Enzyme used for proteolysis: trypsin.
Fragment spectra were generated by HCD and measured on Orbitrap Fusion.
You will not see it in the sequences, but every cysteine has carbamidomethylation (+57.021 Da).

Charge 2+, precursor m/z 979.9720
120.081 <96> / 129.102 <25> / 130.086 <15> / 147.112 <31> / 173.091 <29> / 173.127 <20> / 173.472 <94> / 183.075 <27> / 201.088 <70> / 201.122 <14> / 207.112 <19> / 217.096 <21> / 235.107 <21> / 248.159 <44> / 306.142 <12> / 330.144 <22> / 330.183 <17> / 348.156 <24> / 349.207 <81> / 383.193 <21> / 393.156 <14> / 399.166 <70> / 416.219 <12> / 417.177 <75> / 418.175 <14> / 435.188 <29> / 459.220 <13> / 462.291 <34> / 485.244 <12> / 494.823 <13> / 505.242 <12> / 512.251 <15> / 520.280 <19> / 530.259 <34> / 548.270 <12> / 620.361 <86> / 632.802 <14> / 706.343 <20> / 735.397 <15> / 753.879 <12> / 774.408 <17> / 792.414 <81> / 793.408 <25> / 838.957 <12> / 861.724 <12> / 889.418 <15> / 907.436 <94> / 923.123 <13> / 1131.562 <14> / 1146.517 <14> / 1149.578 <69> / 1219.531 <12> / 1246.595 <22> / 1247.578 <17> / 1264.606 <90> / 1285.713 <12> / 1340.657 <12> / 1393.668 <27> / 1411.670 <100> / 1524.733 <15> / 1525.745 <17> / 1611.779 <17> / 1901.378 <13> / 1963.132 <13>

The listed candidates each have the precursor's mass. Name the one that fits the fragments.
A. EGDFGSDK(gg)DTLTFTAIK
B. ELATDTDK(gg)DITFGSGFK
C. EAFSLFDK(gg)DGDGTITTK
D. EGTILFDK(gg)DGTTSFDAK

It's C: EAFSLFDK(gg)DGDGTITTK. Tally of matched b and y ions: 1 for A, 1 for B, 19 for C and 1 for D.

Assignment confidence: 0.99
Peak labels: y1 = 147.11; y2 = 248.16; y3 = 349.21; y4 = 462.29; y6 = 620.36; y7 = 735.40; y8 = 792.41; y9 = 907.44; y10 = 1149.58; y11 = 1264.61; y11 2+ = 632.80; y12 = 1411.67; y12 2+ = 706.34; y13 = 1524.73; y14 = 1611.78; b2 = 201.09; b3 = 348.16; b4 = 435.19; b5 = 548.27; y1-H2O = 129.10; y1-NH3 = 130.09; y8-H2O = 774.41; y9-H2O = 889.42; y10-H2O = 1131.56; y11-H2O = 1246.60; y11-NH3 = 1247.58; y12-H2O = 1393.67; y13-H2O 2+ = 753.88; b2-H2O = 183.08; b3-H2O = 330.14; b4-H2O = 417.18; b5-H2O = 530.26; a2 = 173.09; a5 = 520.28; internal SL-CO = 173.13; internal SL = 201.12; internal FS-CO = 207.11; internal FS-H2O = 217.10; internal FS = 235.11; internal AFS = 306.14; internal FDK(gg) = 505.24; immonium F = 120.08; y13 isotope = 1525.75